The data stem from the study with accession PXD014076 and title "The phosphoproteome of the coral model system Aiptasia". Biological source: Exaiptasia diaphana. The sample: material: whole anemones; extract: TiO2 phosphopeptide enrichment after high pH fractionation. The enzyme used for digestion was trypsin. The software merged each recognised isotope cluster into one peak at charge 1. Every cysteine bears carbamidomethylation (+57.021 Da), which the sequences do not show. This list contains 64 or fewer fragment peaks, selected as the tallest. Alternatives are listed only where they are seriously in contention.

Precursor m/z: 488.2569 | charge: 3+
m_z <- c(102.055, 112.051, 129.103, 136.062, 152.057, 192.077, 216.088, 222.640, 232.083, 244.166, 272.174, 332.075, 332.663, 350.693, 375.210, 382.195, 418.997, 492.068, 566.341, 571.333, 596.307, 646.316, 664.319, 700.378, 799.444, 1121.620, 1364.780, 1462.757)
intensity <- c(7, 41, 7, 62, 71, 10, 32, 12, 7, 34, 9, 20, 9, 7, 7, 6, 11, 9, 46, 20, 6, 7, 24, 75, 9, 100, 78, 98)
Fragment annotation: 244.166 (y2), 664.319 (y5), 332.663 (y5++), 382.195 (y6++), 375.210 (b3), 571.333 (b5), 700.378 (b6), 350.693 (b6++), 799.444 (b7), 129.103 (y1-H2O), 566.341 (y5-H3PO4), 1121.620 (b10-H3PO4), 1462.757 (parent), 102.055 (immonium E)
Proposed sequence: FRAPVEVPRS[Phospho]PK
Confidence: 90%
Elemental formula: C63H104N19O19P | Theoretical neutral mass: 1461.7493 Da | Precursor error: -0.3 ppm | Explained intensity: 54% | Species: Exaiptasia diaphana | Observed mass: 1461.749 Da | Residues whose order the peaks leave open: F1-A3, P4-V5, P8-S10, P11-K12